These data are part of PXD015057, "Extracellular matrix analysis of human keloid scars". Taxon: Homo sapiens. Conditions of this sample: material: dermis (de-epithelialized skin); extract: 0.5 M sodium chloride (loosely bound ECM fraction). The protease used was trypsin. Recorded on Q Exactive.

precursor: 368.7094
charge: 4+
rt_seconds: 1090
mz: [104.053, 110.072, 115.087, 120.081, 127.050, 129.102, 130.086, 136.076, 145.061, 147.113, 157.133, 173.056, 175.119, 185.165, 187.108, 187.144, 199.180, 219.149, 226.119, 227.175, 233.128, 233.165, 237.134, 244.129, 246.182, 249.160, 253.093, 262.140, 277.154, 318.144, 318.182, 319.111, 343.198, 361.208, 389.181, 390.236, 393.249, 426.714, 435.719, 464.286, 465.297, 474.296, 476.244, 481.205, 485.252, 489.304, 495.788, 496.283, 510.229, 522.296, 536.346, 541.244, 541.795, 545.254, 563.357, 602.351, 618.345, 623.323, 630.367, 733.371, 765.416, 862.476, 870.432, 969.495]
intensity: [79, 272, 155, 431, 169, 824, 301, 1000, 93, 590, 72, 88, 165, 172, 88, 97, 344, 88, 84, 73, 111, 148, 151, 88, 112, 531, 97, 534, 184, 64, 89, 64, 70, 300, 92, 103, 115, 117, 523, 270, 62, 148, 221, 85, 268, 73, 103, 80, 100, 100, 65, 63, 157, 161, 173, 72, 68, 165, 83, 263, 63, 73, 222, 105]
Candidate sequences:
* IIYIVHDEVKDK: very strong
PTMs: none | Protein match: Proteasome subunit alpha type-3 (PSMA3, P25788) | Position in protein: 197-208 | Observed mass: 1470.808 Da | Stretches of unproven order: none
Assignments: 147.113 (y1), 262.140 (y2), 489.304 (y4), 618.345 (y5), 733.371 (y6), 870.432 (y7), 435.719 (y7++), 969.495 (y8), 485.252 (y8++), 623.323 (y10++), 227.175 (b2), 390.236 (b3), 541.795 (b9++), 129.102 (y1-H2O), 130.086 (y1-NH3), 244.129 (y2-H2O), 187.108 (y3-NH3++), 426.714 (y7-H2O++), 476.244 (y8-H2O++), 199.180 (a2), 237.134 (internal VH), 249.160 (internal IY-CO), 253.093 (internal HD), 277.154 (internal IY), 343.198 (internal VKD), 481.205 (internal VHDE), 110.072 (immonium H), 136.076 (immonium Y)